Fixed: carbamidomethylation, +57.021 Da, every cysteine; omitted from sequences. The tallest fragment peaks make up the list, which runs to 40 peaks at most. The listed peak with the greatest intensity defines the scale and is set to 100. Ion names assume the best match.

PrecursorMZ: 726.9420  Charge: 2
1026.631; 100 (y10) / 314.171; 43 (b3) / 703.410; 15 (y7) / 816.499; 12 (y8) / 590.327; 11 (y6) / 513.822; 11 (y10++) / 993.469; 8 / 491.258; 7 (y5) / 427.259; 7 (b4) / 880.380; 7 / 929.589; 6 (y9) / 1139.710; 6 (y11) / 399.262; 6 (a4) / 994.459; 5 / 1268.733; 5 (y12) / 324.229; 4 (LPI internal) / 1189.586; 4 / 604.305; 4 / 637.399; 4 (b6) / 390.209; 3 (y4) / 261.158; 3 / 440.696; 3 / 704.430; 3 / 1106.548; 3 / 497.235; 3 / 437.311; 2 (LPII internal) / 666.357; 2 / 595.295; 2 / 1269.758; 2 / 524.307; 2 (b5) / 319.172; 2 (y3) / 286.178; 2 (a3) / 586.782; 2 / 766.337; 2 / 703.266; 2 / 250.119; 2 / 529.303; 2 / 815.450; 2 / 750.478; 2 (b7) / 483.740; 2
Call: LAELPIILVTASGR
Chance of being right: 0.99
Other contenders: none close
Theoretical neutral mass: 1451.8712 Da; Matched intensity: 81%; Backbone bonds with an ion: 10 of 13; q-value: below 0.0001; Neutral mass: 1451.869 Da; Order taken from the database: L1-A2, S12-R14

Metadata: Species sampled: Myxococcus xanthus DK 1622. The sample: strain: DK1622 background; material: cells. Proteins were cut into peptides with trypsin. Mass spectrometer Orbitrap Exploris 480, fragmentation HCD.